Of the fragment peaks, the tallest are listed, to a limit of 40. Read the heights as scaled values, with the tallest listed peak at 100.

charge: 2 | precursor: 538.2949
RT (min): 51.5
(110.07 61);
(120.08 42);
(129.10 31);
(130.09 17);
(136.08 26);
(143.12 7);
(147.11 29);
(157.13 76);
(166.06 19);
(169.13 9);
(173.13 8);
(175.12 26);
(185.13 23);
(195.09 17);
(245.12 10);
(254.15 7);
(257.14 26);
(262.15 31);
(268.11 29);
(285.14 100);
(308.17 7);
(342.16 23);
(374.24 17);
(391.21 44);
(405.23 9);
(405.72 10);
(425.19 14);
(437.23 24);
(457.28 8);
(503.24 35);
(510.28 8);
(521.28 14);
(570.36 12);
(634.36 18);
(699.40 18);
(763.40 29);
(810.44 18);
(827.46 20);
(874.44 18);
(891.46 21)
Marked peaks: y1 +K at 147.11 | y4 +GGI at 374.24 | y5 +M[+15.9949] at 521.28 | y6 +L at 634.36 | y7 +E at 763.40 | y8 +Q at 891.46 | b2 +AL at 185.13 | y1-H2O at 129.10 | y1-NH3 at 130.09 | y5-CH4SO at 457.28 | y6-CH4SO at 570.36 | y7-CH4SO at 699.40 | y8-CH4SO at 827.46 | y8-NH3 at 874.44 | y8-H2O^2+ at 437.23 | a2 at 157.13
Best match: ALQELM[+15.9949]GGIK
Estimated confidence: 99%
Modifications: oxidation on M6
Molecular formula: C46H82N12O15S
Precursor mass error: +0.9 ppm
Matched intensity: 39%
Bond coverage: 6 of 9
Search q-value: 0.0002
Termini: one end was not made by the enzyme

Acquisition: Species of origin: Dehalobacter restrictus. Digestion: trypsin. The peptide ions were fragmented by HCD; the mass spectrometer was Orbitrap Exploris 480.